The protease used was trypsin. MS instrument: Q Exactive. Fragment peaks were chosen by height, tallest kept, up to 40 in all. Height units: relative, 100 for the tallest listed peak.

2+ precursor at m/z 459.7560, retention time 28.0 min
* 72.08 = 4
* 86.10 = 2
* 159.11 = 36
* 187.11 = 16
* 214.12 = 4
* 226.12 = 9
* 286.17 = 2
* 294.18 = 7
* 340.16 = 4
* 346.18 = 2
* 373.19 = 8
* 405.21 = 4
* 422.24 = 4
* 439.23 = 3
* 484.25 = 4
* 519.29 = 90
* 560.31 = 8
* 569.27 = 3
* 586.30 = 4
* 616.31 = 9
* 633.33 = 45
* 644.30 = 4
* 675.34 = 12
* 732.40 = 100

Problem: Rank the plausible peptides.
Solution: SVVNPQFK
ID confidence: 99%

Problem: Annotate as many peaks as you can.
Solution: 72.08 Imm-V, 159.11 a2, 187.11 b2, 214.12 VN internal, 226.12 PQ internal, 286.17 b3, 294.18 y2, 340.16 NPQ internal, 373.19 PQF internal, 405.21 y3-NH3, 439.23 VNPQ internal, 519.29 y4, 616.31 y5-NH3, 633.33 y5, 732.40 y6

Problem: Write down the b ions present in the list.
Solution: b2 and b3.

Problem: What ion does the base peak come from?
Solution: What appears at m/z 732.40 is y6, namely the last 6 residues (VNPQFK), charge 1+.

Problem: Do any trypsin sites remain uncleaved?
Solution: Zero.